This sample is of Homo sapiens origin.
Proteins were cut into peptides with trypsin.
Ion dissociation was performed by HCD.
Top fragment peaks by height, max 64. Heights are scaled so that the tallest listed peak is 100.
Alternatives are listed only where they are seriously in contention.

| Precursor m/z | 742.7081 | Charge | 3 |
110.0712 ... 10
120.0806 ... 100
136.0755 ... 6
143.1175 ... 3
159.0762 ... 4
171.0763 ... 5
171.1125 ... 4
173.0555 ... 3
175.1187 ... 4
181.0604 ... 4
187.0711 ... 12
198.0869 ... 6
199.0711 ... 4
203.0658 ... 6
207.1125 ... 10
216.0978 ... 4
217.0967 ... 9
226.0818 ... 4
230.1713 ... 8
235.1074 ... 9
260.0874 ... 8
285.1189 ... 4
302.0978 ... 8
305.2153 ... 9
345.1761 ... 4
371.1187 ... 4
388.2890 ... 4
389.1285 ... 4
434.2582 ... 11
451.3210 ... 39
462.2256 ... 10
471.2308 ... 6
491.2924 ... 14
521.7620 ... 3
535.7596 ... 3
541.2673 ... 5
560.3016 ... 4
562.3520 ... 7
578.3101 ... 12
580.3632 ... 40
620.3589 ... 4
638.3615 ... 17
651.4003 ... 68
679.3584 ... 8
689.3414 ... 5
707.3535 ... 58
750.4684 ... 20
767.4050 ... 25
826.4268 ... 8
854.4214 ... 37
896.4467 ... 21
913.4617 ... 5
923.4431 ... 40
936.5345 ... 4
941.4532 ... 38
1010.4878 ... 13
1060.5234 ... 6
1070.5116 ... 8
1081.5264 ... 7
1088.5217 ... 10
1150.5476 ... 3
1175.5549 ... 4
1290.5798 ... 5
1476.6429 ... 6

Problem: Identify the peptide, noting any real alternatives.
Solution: [TMTpro]-EGSEFSFSDGEVAEK[TMTpro]
ID confidence: 99%

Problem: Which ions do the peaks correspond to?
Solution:
immonium F	120.08
y3	651.40
b4	707.35
y2	580.36
b6-H2O	923.44
y1	451.32
b6	941.45
b5	854.42
y4	750.47
b3	578.31
internal GE	187.07
b1	434.26
internal FS-CO	207.11
b7	1088.52
intact tag	305.22
internal FS	235.11
internal FS-H2O	217.10
a5	826.43
internal SDG	260.09
a4	679.36
b7-H2O	1070.51
internal DGE	302.10
y2-H2O	562.35
a7	1060.52
internal SD	203.07
b11	1476.64
a6	913.46
b9	1290.58
b4-H2O	689.34
internal SDGE	389.13
b8	1175.55
internal VA	171.11
y6	936.53
b3-H2O	560.30
internal GE-CO	159.08
internal VA-CO	143.12
internal DG	173.06

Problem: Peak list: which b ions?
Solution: b1, b3, b4, b5, b6, b7, b8, b9 and b11.

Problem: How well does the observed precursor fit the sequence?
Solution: Calculated m/z 742.7068 implies an error of +1.8 ppm.

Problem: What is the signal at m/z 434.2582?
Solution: Peak at m/z 434.2582, assigned b1: the first residue (E), charge 1+.